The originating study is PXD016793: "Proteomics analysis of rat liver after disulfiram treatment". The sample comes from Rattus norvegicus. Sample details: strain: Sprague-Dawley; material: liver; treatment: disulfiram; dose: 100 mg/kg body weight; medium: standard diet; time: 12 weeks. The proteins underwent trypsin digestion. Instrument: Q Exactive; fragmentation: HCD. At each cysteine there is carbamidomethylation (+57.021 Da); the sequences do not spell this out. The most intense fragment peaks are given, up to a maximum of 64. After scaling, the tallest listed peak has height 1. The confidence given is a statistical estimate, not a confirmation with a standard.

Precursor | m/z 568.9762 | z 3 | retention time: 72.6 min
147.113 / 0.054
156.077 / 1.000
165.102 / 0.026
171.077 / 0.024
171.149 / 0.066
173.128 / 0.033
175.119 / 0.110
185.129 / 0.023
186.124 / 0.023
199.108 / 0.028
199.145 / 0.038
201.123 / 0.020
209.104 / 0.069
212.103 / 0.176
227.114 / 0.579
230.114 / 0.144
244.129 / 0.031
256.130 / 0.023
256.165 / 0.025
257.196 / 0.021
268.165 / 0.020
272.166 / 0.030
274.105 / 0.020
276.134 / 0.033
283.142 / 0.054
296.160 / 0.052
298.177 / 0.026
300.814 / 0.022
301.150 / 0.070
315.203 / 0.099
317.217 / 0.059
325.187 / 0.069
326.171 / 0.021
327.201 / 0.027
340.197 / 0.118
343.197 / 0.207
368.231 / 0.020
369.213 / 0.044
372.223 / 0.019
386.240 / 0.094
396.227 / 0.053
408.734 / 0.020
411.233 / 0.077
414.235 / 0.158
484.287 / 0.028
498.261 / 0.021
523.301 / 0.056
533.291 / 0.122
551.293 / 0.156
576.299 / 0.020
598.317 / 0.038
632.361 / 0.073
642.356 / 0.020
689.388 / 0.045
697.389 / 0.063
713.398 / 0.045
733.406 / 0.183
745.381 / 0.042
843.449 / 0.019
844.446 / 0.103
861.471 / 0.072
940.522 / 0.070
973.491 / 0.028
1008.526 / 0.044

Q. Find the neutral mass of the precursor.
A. 1703.907 Da; that is (m/z − 1.00728) times 3.

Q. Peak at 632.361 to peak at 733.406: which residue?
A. The peaks are 101.045 apart, matching threonine (T) with residue mass 101.048.

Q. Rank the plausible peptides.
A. KKDPEVFQTVSEGLK
Assignment confidence: 0.99

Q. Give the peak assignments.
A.
y(1): 147.113
b(2): 257.196
y(3): 317.217
b(6)-H2O++: 340.197
b(3): 372.223
y(5): 533.291
b(5): 598.317
y(6): 632.361
b(6): 697.389
y(7): 733.406
y(8)-H2O: 843.449
b(7): 844.446
y(8): 861.471
y(9): 1008.526

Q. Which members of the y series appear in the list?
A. y1, y3, y5, y6, y7, y8 and y9.

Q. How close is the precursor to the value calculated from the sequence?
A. By calculation the m/z is 568.9771, which means an error of -1.5 ppm.

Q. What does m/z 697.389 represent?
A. Ion: b(6). m/z: 697.389. Corresponds to the first 6 residues (KKDPEV), charge 1+.